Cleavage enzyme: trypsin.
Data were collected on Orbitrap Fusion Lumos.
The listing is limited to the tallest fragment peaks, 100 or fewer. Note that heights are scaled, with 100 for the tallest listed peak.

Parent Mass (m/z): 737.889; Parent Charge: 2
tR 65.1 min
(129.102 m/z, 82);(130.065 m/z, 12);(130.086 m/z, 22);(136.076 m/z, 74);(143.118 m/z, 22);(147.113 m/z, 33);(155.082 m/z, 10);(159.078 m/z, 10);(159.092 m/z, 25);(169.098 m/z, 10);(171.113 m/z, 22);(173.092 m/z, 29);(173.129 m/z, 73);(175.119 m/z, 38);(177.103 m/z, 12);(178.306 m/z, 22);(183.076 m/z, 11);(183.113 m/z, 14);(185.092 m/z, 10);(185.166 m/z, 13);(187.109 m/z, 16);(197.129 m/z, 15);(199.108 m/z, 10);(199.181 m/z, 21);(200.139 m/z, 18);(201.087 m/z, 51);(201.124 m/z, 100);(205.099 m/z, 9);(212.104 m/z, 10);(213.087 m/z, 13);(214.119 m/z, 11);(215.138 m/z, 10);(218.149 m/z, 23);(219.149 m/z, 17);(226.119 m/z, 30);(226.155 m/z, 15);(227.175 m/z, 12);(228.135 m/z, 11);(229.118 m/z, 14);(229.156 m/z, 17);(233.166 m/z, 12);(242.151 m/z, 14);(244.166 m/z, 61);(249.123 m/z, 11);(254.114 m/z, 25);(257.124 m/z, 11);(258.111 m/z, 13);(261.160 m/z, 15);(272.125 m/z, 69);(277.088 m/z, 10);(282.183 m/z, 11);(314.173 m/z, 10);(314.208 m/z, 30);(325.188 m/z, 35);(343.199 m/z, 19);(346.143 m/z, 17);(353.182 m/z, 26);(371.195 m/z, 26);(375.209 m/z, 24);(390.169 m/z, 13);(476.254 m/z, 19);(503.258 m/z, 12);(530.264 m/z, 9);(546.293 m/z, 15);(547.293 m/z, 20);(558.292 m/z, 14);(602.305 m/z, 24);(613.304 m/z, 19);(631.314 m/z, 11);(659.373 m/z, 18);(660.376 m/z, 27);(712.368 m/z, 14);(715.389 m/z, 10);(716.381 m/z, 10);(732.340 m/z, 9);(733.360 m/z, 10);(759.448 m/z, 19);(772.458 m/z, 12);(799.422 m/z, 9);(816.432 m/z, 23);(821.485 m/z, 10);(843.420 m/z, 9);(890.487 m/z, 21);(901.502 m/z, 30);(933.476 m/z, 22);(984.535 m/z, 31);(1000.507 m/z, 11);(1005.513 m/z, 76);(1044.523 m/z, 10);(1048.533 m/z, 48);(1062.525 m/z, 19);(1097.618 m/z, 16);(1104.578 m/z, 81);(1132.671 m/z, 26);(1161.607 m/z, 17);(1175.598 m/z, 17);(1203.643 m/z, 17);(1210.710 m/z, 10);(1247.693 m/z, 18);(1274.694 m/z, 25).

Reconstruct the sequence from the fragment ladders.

Precursor neutral mass is 1473.763 Da (m/z 737.889, charge state 2+).

y series read C-terminus first; origin at water plus a proton (19.018):
y1 147.113: +128.095 = K
y2 244.166: +97.053 = P
y3 375.209: +131.043 = M
y4 476.254: +101.045 = T
y5 547.293: +71.039 = A
y6 660.376: +113.083 = L/I
y7 759.448: +99.072 = V
y8 890.487: +131.039 = M
y9 1005.513: +115.026 = D
y10 1104.578: +99.065 = V
y11 1203.643: +99.065 = V
y12 1274.694: +71.051 = A
From: last y ion; to: whole peptide (MH+); difference: 200.08 = a gap that could be A + E, or C + P

b series, read from the N-terminus, beginning at a proton (1.007):
b2 201.087: +200.080 = a gap that could be A + E, or C + P
b3 272.125: +71.038 = A
b4 371.195: +99.070 = V

These steps get as far as <gap 200.080>AVVDMVLATMPK, leaving the gaps open. Mass does not tell L from I, so L stands for either.

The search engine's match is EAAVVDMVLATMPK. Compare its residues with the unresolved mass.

EA weighs 200.080, for the gap of 200.080.
The whole peptide comes to 1473.757 Da, against 1473.763 measured.

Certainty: 99%
Peak annotations: y1-18 129.10; y1-17 130.09; y1 147.11; a2 173.09; b2-18 183.08; b2 201.09; y2-18 226.16; int(AAV) 242.15; y2 244.17; b3-18 254.11; b3 272.13; int(VVD) 314.17; a4 343.20; int(VDM) 346.14; b4-18 353.18; b4 371.20; y3 375.21; y4 476.25; y9^2 503.26; y5-17 530.26; y5 547.29; y6 660.38; y7 759.45; y8 890.49; y9 1005.51; y10 1104.58; y11 1203.64; y12 1274.69